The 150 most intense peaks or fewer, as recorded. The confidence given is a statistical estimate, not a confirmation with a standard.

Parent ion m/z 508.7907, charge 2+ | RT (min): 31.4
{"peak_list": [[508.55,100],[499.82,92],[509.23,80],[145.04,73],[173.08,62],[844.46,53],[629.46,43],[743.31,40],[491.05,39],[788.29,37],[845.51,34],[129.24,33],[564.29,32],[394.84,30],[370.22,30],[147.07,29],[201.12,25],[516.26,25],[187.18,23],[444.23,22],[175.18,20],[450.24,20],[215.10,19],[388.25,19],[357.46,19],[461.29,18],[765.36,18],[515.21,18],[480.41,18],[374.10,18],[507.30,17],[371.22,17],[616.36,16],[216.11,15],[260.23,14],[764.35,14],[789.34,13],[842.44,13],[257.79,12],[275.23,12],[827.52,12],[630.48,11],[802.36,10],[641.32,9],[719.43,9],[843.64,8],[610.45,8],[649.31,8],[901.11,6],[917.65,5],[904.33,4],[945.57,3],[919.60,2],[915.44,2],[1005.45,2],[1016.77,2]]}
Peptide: TATNLQQLK (firm, 99%)
Modifications: none; Elemental formula: C43H77N13O15; Calculated mass: 1015.5662 Da; Matched intensity: 41%; Bond coverage: 8 of 8; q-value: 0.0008; Protein's organism: Danio rerio; Measured neutral mass: 1015.567 Da; Order taken from the database: none
Annotated peaks: 499.82: parent-H2O^2+; 145.04: a2; 173.08: b2; 844.46: y7; 629.46: y5; 743.31: y6; 845.51: y7 13C; 370.22: y3-H2O; 147.07: y1; 516.26: y4; 388.25: y3; 260.23: y2; 842.44: a8; 630.48: y5 13C; 915.44: y8

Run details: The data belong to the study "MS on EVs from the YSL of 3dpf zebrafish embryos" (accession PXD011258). Sample: Danio rerio. Recorded for this sample: material: extracellular vesicles. Digestion of the proteins employed trypsin. These are HCD spectra acquired on LTQ Orbitrap. Fragment m/z values are accurate only to about 0.5.